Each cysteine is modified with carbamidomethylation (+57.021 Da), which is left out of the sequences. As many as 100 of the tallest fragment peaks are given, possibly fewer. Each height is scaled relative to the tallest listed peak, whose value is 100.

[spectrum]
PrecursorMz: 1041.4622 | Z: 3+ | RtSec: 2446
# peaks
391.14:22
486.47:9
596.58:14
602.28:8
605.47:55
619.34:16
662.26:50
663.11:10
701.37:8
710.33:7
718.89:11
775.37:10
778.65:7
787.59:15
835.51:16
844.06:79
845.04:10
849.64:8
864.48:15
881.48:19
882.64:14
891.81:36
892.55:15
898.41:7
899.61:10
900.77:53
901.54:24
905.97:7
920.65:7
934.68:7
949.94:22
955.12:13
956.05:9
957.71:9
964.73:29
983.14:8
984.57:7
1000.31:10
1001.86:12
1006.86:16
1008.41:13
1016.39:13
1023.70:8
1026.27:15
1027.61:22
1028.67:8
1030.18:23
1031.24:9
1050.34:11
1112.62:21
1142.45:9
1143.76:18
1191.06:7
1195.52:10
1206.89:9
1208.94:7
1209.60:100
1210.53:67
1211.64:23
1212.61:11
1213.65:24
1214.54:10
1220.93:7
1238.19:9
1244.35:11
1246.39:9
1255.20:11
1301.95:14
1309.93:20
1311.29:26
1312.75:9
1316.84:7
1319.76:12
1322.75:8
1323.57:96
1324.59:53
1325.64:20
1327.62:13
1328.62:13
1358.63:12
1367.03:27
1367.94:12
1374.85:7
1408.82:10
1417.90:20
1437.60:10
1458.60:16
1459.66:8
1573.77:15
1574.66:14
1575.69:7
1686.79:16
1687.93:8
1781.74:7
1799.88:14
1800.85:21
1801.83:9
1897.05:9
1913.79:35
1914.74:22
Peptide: DVGTIQSYYDANMDLLNPACDFDLTDR
ID confidence: 0.99
Runners-up: -
Formula: C133H200N34O49S2; Calculated monoisotopic mass: 3121.3645 Da; Mass error: +0.1 ppm; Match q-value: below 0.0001; Protein: Glucose-1-phosphate adenylyltransferase (glgC, A0AAC9QTF4); Location: 245-271
Assignments: {"391.14": "y3 +TDR", "619.34": "y5 +DL", "881.48": "y7 +DF", "1112.62": "y9 +AC", "1209.60": "y10 +P", "605.47": "y10++", "1323.57": "y11 +N", "662.26": "y11++", "718.89": "y12++ +L", "775.37": "y13++ +L", "898.41": "y15++ +MD", "1255.20": "y21++", "701.37": "b7", "864.48": "b8 +Y", "1027.61": "b9 +Y", "1142.45": "b10 +D", "1213.65": "b11 +A", "1327.62": "b12 +N", "1458.60": "b13 +M", "1573.77": "b14 +D", "787.59": "b14++", "1686.79": "b15 +L", "844.06": "b15++", "1799.88": "b16 +L", "900.77": "b16++", "1913.79": "b17 +N", "957.71": "b17++", "602.28": "y5-NH3", "1195.52": "b11-H2O", "778.65": "b14-H2O++", "1781.74": "b16-H2O", "891.81": "b16-H2O++", "486.47": "b5 or y4-H2O", "882.64": "y7 13C", "1028.67": "b9 13C", "1210.53": "y10 13C", "1214.54": "b11 13C", "1324.59": "y11 13C", "1328.62": "b12 13C", "1459.66": "b13 13C", "1574.66": "b14 13C", "1687.93": "b15 13C", "1914.74": "b17 13C"}

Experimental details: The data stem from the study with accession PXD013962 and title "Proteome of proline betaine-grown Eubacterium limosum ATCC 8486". The sample under study is from Eubacterium limosum. The sample: strain: ATCC 8486; material: cells; medium: defined medium with 50 mM proline betaine; treatment: growth substrate proline betaine. Enzyme: trypsin. Run on Orbitrap Fusion. The fragment scans are low resolution (about ±0.5 m/z).